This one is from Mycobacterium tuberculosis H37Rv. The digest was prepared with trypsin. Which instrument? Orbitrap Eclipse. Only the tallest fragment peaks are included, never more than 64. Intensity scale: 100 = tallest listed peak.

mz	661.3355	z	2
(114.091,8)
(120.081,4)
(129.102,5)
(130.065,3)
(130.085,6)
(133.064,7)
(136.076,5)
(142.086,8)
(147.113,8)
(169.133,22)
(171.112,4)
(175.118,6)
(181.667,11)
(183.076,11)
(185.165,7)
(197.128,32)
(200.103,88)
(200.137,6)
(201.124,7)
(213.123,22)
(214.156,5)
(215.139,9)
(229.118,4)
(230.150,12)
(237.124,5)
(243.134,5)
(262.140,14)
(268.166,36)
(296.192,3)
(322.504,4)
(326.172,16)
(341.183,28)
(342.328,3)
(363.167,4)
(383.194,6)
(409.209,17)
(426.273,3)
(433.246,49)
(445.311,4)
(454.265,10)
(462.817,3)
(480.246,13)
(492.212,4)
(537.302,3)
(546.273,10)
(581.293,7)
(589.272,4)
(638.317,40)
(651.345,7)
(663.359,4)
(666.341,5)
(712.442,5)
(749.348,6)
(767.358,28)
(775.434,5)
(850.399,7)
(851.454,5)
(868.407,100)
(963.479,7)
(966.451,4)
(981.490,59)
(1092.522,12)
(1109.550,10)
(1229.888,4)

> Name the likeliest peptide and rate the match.
[Acetyl]-VAQITEGTAFDK, 99%

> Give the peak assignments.
| m/z | ion |
|---|---|
| 114.09 | a1 |
| 120.08 | immonium F |
| 129.10 | y1-H2O |
| 130.09 | y1-NH3 |
| 142.09 | b1 |
| 147.11 | y1 |
| 197.13 | internal IT-H2O |
| 200.10 | internal AQ |
| 213.12 | b2 |
| 215.14 | internal IT |
| 262.14 | y2 |
| 341.18 | b3 |
| 409.21 | y3 |
| 426.27 | a4 |
| 454.27 | b4 |
| 480.25 | y4 |
| 537.30 | b5-H2O |
| 546.27 | y10-H2O^2 |
| 581.29 | y5 |
| 638.32 | y6 |
| 666.34 | b6-H2O |
| 749.35 | y7-H2O |
| 767.36 | y7 |
| 850.40 | y8-H2O |
| 868.41 | y8 |
| 963.48 | y9-H2O |
| 981.49 | y9 |
| 1092.52 | y10-NH3 |
| 1109.55 | y10 |

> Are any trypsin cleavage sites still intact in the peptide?
No site was missed.

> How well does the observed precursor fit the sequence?
That is an error of +0.2 ppm, since the calculated m/z is 661.3353.

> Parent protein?
Cell envelope integrity protein Cei (cei, I6Y1I5), residues 2 to 13.